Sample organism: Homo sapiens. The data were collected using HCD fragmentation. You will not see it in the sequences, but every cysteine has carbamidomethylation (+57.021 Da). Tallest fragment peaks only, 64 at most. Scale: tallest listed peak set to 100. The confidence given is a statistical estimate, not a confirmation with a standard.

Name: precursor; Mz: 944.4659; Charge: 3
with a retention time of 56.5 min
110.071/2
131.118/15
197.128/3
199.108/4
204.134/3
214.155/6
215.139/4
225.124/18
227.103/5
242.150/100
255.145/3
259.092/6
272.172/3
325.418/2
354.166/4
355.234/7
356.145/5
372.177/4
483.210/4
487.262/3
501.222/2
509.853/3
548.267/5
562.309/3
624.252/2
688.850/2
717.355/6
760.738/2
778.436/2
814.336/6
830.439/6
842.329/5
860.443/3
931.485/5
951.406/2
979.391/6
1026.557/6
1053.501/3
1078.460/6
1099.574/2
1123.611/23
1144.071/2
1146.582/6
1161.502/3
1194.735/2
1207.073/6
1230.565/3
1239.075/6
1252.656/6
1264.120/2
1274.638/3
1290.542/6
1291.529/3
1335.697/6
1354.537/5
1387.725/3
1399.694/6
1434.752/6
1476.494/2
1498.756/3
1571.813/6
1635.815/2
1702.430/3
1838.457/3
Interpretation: IQIPEEYEGHHVM(+15.99)EPPVITEQSPR (confidence 99%)
Bonds covered: 12 of 23
Source protein: Neural cell adhesion molecule L1 (L1CAM, P32004)
Order taken from the database: I1-Q2, P4-H10, P16-V17, T19-E20, Q21-S22, P23-R24
Marked peaks: immonium H 110.071, int(PV) 197.128, int(PE-CO) 199.108, a2 214.155, int(IT) 215.139, b2-NH3 225.124, int(PE) 227.103, b2 242.150, y2-NH3 255.145, int(EE) 259.092, y2 272.172, b3 355.234, int(PEE) 356.145, y4 487.262, y10²⁺ 562.309, y6 717.355, y7 830.439, y9 1026.557, y10 1123.611, y21-CH4SO²⁺ 1207.073, y21-NH3²⁺ 1230.565, y21²⁺ 1239.075, y11 1252.656, y12-CH4SO 1335.697, y12 1399.694, y13-CH4SO 1434.752, y13 1498.756, y14-CH4SO 1571.813, y14 1635.815